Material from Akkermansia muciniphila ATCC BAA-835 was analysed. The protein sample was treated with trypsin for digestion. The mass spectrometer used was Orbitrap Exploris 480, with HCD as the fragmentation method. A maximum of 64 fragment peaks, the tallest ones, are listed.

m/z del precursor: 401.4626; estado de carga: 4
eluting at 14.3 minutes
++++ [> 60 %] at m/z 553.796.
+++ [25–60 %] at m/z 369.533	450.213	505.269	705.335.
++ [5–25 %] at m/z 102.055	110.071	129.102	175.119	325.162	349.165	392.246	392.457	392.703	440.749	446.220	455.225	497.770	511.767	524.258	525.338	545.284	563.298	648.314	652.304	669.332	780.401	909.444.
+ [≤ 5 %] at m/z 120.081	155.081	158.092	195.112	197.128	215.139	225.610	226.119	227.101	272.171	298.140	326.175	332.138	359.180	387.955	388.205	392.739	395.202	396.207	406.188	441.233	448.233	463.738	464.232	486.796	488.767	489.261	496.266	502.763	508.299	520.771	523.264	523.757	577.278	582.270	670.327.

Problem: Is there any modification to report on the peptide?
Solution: Yes, it has propionamide on C12.

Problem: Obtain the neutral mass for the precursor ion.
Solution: The m/z less the proton mass (1.00728), all multiplied by 4, is 1601.821 Da.

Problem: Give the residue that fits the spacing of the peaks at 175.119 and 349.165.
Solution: Gap 174.046: cysteine (C) with propionamide, residue mass 174.046.

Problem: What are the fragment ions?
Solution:
mz,ion
175.119,y1 +R
349.165,y2 +C(+71.04)
450.213,y3 +T
225.610,y3++
563.298,y4 +L
464.232,b8++
520.771,b9++ +I
158.092,y1-NH3
332.138,y2-NH3
545.284,y4-H2O
325.162,b3-H2O
523.264,b5-H2O
652.304,b6-H2O
780.401,b7-H2O
909.444,b8-H2O
455.225,b8-H2O++
511.767,b9-H2O++
102.055,a1

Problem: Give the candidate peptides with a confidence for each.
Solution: EGRPTEKEILTC(+71.04)R
Posterior probability: 0.90

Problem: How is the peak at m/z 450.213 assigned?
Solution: m/z 450.213, ion y3, the last 3 residues (TCR), charge 1+.

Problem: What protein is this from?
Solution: Polyribonucleotide nucleotidyltransferase (pnp, B2UNA9), residues 80 to 92.

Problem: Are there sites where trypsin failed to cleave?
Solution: The sequence shows 1: after K7.

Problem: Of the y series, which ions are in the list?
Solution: y1, y2, y3 and y4.